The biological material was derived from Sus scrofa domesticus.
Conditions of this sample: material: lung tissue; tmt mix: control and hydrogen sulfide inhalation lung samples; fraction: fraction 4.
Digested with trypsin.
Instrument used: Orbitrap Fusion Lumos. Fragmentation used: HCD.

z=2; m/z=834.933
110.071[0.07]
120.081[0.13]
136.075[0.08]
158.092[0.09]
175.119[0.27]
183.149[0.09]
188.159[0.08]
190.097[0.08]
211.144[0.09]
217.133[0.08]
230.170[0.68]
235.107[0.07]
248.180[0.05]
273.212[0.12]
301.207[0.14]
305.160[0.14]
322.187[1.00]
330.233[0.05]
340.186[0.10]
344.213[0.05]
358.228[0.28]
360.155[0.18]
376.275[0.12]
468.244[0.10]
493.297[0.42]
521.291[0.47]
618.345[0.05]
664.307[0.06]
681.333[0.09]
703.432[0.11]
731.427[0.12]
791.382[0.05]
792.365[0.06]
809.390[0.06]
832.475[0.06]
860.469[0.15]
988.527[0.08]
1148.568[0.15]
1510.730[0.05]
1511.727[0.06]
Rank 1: (tmt)-AGYPLEQPFDFR
Confidence: very strong, 99%
PTMs: a TMT 6/10/11-plex tag on the N-terminus; Explained intensity: 89%; Cleavages seen: 9 of 11; Residues whose order the peaks leave open: P8-D10
Interpreted peaks: y1 at 175.12 | y2 at 322.19 | y5 at 681.33 | y6 at 809.39 | y9 at 1148.57 | b1 at 301.21 | b2 at 358.23 | b3 at 521.29 | b4 at 618.35 | b5 at 731.43 | b6 at 860.47 | b7 at 988.53 | y1-NH3 at 158.09 | y2-NH3 at 305.16 | y5-NH3 at 664.31 | y6-H2O at 791.38 | y6-NH3 at 792.37 | a1 at 273.21 | a2 at 330.23 | a3 at 493.30 | a5 at 703.43 | a6 at 832.48 | internal PL-CO at 183.15 | internal PL at 211.14 | internal PLE at 340.19 | internal PFD at 360.16 | internal PLEQ at 468.24 | immonium F at 120.08 | immonium Y at 136.08 | whole tag at 230.17